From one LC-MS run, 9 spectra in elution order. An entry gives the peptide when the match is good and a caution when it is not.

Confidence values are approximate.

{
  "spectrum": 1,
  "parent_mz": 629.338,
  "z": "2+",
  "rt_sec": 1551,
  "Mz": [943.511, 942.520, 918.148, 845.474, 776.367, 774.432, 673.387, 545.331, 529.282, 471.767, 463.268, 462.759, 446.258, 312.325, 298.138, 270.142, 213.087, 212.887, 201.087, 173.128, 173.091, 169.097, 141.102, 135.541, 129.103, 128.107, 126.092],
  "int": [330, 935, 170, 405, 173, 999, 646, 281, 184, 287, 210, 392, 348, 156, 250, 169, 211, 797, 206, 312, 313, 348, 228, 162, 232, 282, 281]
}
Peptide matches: {"VTDPATGAVK(ac)EK": "probable, 85%", "VTDPATGAVKEK(ac)": "outside chance, 10%"}
The doubt is over which residue is modified.
Modifications: acetylation on K10; Matched intensity: 73%; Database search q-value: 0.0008; Source protein: Very long-chain specific acyl-CoA dehydrogenase, mitochondrial (ACADVL, P49748); Order not fixed by the main ion series: V1-T2, G7-A8, K10-K12
Marked peaks (top candidate): y3 (446.258), y4 (545.331), y6 (673.387), y7 (774.432), y8 (845.474), y9 (942.520), y9++ (471.767), y10++ (529.282), y1-H2O (129.103), y9-H2O++ (462.759), b3-H2O (298.138), a2 (173.128), internal PA-CO (141.102), internal PA (169.097), internal AT (173.091), internal DP (213.087), internal PAT (270.142), immonium K(ac)-NH3 (126.092)

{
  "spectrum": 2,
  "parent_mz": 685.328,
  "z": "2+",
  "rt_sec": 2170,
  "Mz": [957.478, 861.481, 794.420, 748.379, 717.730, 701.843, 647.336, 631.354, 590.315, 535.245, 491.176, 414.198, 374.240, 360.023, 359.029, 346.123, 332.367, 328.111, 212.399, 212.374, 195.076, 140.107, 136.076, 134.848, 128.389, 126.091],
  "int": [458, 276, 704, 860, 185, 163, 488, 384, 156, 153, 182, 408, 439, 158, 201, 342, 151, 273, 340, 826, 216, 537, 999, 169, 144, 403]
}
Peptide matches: {"ETDYLTGTDGK(ac)K": "probable, 90%", "ETDYLTGTDGKK(ac)": "outside chance, 10%"}
The doubt is over which residue is modified.
Modifications: acetylation on K11; Matched intensity: 46%; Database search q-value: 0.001; Source protein: Aconitate hydratase, mitochondrial (ACO2, Q99798); Order not fixed by the main ion series: E1-D3, T8-D9, G10-K12
Marked peaks (top candidate): y3 (374.240), y5 (590.315), y6 (647.336), y7 (748.379), y8 (861.481), b3 (346.123), b3-H2O (328.111), b4-H2O (491.176), immonium K(ac)-NH3 (126.091), immonium Y (136.076)

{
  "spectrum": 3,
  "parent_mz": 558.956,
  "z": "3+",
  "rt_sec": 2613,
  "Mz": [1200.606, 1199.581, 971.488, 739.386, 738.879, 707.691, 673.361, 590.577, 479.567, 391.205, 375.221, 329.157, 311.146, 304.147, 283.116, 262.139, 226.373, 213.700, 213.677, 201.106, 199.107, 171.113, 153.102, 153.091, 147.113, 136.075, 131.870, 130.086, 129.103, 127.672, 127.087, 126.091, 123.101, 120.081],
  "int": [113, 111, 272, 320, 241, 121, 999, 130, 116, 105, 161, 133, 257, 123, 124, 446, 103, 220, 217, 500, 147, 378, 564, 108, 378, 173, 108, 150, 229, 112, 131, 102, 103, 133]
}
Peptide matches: {"TPMPSRPSTTPFIDK": "probable, 90%"}
Modifications: none; Matched intensity: 47%; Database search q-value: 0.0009; Source protein: Microtubule-associated protein 4 (MAP4, P27816); Order not fixed by the main ion series: T1-P2, P4-F12
Marked peaks: y1 (147.113), y2 (262.139), y3 (375.221), y12++ (673.361), y13++ (738.879), b2 (199.107), y1-H2O (129.103), y1-NH3 (130.086), a2 (171.113), immonium F (120.081), y13++ iso1 (739.386)

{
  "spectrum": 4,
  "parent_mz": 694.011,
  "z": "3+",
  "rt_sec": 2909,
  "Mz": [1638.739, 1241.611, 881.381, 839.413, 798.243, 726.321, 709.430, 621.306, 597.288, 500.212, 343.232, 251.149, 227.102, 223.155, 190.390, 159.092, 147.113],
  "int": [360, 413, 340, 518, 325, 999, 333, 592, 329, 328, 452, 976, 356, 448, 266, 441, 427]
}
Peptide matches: {"HLMSQELPEDWDKQPVK": "probable, 90%"}
Modifications: none; Matched intensity: 75%; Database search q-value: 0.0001; Source protein: Protein disulfide-isomerase (P4HB, P07237); Order not fixed by the main ion series: H1-L2, M3-Q5, P8-Q14, P15-V16
Marked peaks: y1 (147.113), y3 (343.232), y10 (1241.611), y10++ (621.306), b2 (251.149), b5 (597.288), b6 (726.321), b7 (839.413), a2 (223.155), internal PE (227.102), immonium W (159.092)

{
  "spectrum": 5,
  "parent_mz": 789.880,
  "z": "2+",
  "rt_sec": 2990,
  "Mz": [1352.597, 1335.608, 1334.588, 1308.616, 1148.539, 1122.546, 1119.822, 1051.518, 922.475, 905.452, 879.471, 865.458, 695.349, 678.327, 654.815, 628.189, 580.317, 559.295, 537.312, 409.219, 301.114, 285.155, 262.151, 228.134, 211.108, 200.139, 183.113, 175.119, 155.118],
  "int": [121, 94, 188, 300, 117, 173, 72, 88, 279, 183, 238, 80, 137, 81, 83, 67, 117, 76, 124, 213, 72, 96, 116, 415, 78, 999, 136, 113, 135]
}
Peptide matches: {"NIGENEGGIDK(carb)FSR": "probable, 85%"}
Modifications: carbamylation on K11; Matched intensity: 68%; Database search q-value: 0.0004; Source protein: 1,4-alpha-glucan-branching enzyme (GBE1, Q04446); Order not fixed by the main ion series: N1-I2, E4-N5, G8-I9
Marked peaks: y1 (175.119), y2 (262.151), y3 (409.219), y4 (580.317), y5 (695.349), y7 (865.458), y8 (922.475), y9 (1051.518), b2 (228.134), b3 (285.155), y5-NH3 (678.327), y8-NH3 (905.452), y10-NH3 (1148.539), y12-NH3 (1334.588), b2-NH3 (211.108), a2 (200.139), internal GEN (301.114)

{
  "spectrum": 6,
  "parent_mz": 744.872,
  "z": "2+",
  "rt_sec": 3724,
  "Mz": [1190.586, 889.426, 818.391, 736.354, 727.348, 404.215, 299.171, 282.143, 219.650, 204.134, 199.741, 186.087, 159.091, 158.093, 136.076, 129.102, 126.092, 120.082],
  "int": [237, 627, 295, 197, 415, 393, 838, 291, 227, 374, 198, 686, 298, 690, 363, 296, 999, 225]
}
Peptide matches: {"NAIMK(ac)AADEVAEGK": "probable, 90%"}
Modifications: acetylation on K5; Matched intensity: 74%; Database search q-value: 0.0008; Source protein: Fumarate hydratase, mitochondrial (FH, P07954); Order not fixed by the main ion series: N1-A2, M4-K5, A7-V10, A11-E12, G13-K14
Marked peaks: y2 (204.134), y4 (404.215), y8 (818.391), y9 (889.426), b2 (186.087), b3 (299.171), y1-H2O (129.102), b3-NH3 (282.143), a2 (158.093), p-NH3++ (736.354), immonium K(ac)-NH3 (126.092)

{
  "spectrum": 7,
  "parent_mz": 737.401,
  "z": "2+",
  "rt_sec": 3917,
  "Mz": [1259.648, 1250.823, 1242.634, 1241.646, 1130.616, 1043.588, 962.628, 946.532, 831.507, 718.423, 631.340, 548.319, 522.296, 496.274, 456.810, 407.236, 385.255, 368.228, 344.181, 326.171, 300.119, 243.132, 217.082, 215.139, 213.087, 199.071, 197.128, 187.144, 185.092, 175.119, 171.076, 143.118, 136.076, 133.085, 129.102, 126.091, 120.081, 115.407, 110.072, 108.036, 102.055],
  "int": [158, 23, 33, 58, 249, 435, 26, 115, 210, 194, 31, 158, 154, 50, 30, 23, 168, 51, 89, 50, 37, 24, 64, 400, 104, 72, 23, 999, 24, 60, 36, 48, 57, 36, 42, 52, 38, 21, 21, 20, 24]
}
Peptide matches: {"TLESPDIK(ac)YPLR": "secure, 99%"}
Modifications: acetylation on K8; Matched intensity: 89%; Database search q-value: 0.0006; Source protein: NADH-cytochrome b5 reductase 3 (CYB5R3, P00387); Order not fixed by the main ion series: T1-L2, P10-L11
Marked peaks: y1 (175.119), y3 (385.255), y4 (548.319), y5 (718.423), y6 (831.507), y7 (946.532), y8 (1043.588), y8++ (522.296), y9 (1130.616), b2 (215.139), b3 (344.181), y3-NH3 (368.228), y10-H2O (1241.646), y10-NH3 (1242.634), b2-H2O (197.128), b3-H2O (326.171), a2 (187.144), internal SP (185.092), internal ES-H2O (199.071), internal PD (213.087), internal ES (217.082), internal LE (243.132), internal SPD (300.119), internal PDIK(ac) (496.274), immonium E (102.055), immonium K(ac)-NH3 (126.091), immonium Y (136.076), immonium K(ac) (143.118)

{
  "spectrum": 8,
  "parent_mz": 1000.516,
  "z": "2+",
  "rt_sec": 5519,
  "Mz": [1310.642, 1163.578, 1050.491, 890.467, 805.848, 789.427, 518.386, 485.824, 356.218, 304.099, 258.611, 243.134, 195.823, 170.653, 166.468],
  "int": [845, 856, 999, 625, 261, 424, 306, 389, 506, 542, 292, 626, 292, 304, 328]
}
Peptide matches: {"ELLYK(ac)FIC(cam)TTSAIQNR picked at isotope +1": "probable, 90%"}
Modifications: acetylation on K5 and carbamidomethylation on C8; Matched intensity: 64%; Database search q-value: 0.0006; Source protein: ATP-citrate synthase (ACLY, P53396); Order not fixed by the main ion series: E1-L2, Y4-K5, T10-R16
Marked peaks: y7 (789.427), y8 (890.467), y9 (1050.491), y10 (1163.578), y11 (1310.642), b2 (243.134), b3 (356.218)

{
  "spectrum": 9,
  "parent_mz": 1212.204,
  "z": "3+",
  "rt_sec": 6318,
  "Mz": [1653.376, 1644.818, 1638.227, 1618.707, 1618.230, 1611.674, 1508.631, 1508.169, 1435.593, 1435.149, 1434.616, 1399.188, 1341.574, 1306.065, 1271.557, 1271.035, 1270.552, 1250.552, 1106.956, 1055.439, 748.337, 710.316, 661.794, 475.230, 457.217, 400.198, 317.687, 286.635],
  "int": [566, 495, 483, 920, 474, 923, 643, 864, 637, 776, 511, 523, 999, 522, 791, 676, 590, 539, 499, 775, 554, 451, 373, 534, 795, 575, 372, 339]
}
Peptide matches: {"NVWGYFSVAATGGLHEFADSQ(deam)FGHC(cam)FSWGENR": "outside chance, 30%"}
Marked peaks: y4 (475.230), y6 (748.337), y8 (1055.439), y22++ (1270.552), y23++ (1306.065), y24++ (1341.574), y26++ (1434.616), y27++ (1508.169), y29++ (1618.230), b3 (400.198), b4 (457.217), y12-NH3 (1508.631), b26-H2O++ (1435.149), b26-NH3++ (1435.593)

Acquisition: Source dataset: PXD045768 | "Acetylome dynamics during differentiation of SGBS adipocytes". Sample source (organism): Homo sapiens. The sample: strain: SGBS; material: differentiating adipocytes (cells); treatment: adipogenic differentiation; extract: acetyl-lysine immunoaffinity enriched peptides. Protease used: trypsin. Measured on Q Exactive HF.